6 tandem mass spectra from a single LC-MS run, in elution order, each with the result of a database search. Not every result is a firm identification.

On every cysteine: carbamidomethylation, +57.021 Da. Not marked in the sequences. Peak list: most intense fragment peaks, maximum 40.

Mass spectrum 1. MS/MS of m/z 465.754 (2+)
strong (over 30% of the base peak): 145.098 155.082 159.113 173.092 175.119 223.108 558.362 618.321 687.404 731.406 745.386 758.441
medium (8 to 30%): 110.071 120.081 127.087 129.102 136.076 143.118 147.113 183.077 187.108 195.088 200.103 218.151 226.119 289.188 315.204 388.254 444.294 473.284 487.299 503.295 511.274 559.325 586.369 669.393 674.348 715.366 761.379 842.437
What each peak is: y1 = 175.119, y5 = 503.295, a2 = 143.118
Candidate sequences:
* GIADAAVSAR (60%)
* SVGVSWPAK (5%)
Looks chimeric with: ATAEGLVAAK (2+), giving y1 = 147.113, b2 = 173.092, y2 = 218.151, y3 = 289.188, y4 = 388.254, y6 = 558.362, y7 = 687.404, y8 = 758.441

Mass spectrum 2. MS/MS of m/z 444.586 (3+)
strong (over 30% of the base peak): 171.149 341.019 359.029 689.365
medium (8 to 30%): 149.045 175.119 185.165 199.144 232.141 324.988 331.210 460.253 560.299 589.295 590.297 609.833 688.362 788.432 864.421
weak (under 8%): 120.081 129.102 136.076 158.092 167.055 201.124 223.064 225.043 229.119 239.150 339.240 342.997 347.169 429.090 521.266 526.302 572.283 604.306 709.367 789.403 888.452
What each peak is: y1 = 175.119, y3 = 331.210, y6 = 604.306, y8 = 864.421, y10^2+ = 560.299, y11^2+ = 609.833, y1-NH3 = 158.092, b10-NH3^2+ = 521.266, a2 = 185.165, immonium Y = 136.076
Candidate sequences:
* IVVRPYGTDGVR (99%)
PTMs: none | Molecular formula: C59H98N18O17 | Share of listed intensity explained: 16% | Bonds covered: 6 of 11 | Protein: Aromatic amino acid aminotransferase (pat, P9WML5)
Looks chimeric with: VVVEIDGR (2+), giving b2 = 199.144, y2 = 232.141, y3 = 347.169, y4 = 460.253, y5 = 589.295, y6 = 688.362

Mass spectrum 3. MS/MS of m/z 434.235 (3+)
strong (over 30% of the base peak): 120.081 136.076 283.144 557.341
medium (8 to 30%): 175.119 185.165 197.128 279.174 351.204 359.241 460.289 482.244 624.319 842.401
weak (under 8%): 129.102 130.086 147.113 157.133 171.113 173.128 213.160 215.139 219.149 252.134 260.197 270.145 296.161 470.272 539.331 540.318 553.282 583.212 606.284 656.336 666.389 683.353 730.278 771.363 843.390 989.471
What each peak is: y1 = 147.113, y2 = 260.197, y6 = 656.336, y7 = 771.363, y8 = 842.401, y9 = 989.471, b2 = 213.160, y1-H2O = 129.102, y1-NH3 = 130.086, a2 = 185.165, immonium F = 120.081
Candidate sequences:
* LVVFADSHGDLK (99%)
PTMs: none | Molecular formula: C59H93N15O18 | Share of listed intensity explained: 20% | Bonds covered: 7 of 11 | Protein: 3-ketosteroid-9-alpha-monooxygenase, oxygenase component (kshA, P71875)

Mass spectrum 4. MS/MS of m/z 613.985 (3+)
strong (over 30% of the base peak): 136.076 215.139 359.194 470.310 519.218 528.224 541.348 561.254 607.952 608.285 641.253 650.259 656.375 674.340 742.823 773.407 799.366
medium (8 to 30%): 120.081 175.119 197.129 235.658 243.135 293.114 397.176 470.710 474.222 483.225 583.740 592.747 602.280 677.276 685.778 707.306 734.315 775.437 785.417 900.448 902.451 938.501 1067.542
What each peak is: y3 = 359.194, y4 = 474.222, y5 = 561.254, y6 = 674.340, y7 = 773.407, y8 = 902.451, b7 = 775.437, b8 = 938.501, b9 = 1067.542, immonium F = 120.081, immonium Y = 136.076
Candidate sequences:
* FKEISVAYEVLSDPDK (90%)
PTMs: none | Molecular formula: C84H130N18O28 | Share of listed intensity explained: 27% | Bonds covered: 7 of 15 | Protein: Chaperone protein DnaJ 2 (dnaJ2, P9WNV7)

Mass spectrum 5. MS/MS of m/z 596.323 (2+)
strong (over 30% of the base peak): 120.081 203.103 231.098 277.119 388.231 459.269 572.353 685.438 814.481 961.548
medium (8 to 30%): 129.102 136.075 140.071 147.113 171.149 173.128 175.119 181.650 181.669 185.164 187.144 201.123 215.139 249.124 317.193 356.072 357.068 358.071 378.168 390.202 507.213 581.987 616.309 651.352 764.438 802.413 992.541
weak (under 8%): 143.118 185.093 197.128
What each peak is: y1 = 175.119, y3 = 317.193, y4 = 388.231, y5 = 459.269, y6 = 572.353, y7 = 685.438, y8 = 814.481, y9 = 961.548, b2 = 231.098, b3 = 378.168, b4 = 507.213, a2 = 203.103, int EF-CO = 249.124, int EF = 277.119, int FEL = 390.202, immonium F = 120.081
Candidate sequences:
* TEFELLAAAAR (99%)
PTMs: none | Molecular formula: C53H86N14O17 | Share of listed intensity explained: 74% | Bonds covered: 8 of 10 | Protein: Uncharacterized protein Rv3785 (Rv3785, P9WKX1)

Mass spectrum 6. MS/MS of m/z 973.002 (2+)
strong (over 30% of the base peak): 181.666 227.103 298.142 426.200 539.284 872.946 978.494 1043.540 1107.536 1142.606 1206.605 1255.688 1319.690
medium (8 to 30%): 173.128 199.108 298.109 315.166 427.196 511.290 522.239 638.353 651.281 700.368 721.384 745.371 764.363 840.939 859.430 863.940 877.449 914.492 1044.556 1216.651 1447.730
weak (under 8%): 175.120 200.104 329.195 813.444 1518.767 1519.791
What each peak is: y1 = 175.120, y4 = 522.239, y5 = 651.281, y6 = 764.363, y7 = 877.449, y8 = 978.494, y9 = 1107.536, y10 = 1206.605, y11 = 1319.690, y15^2+ = 872.946, y3-CH4SO = 329.195, y6-CH4SO = 700.368, y7-CH4SO = 813.444, y7-H2O = 859.430, y8-CH4SO = 914.492, y9-CH4SO = 1043.540, y10-CH4SO = 1142.606, y11-CH4SO = 1255.688, y15-H2O^2+ = 863.940, b7-H2O = 721.384, a2 = 173.128, int PE-CO = 199.108, int AQ = 200.104, int PE = 227.103, int PEA = 298.142, int PEAQ = 426.200, int PEAQI = 539.284, int PEAQIV = 638.353
Candidate sequences:
* TVPEAQIVETLIEEAM[+15.9949]R (99%)
PTMs: oxidation on M16 | Molecular formula: C83H141N21O30S | Share of listed intensity explained: 83% | Bonds covered: 10 of 16 | Protein: 4-hydroxy-3-methylbut-2-en-1-yl diphosphate synthase (flavodoxin) (ispG, P9WKG3)

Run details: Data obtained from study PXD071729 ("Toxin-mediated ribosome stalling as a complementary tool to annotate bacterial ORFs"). Species of origin: Mycobacterium tuberculosis H37Rv. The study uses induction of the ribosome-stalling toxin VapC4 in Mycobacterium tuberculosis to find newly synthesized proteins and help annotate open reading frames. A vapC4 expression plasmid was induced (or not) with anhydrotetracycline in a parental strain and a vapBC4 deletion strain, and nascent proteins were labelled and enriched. The proteins were cleaved with trypsin. Instrument for these spectra: Orbitrap Eclipse.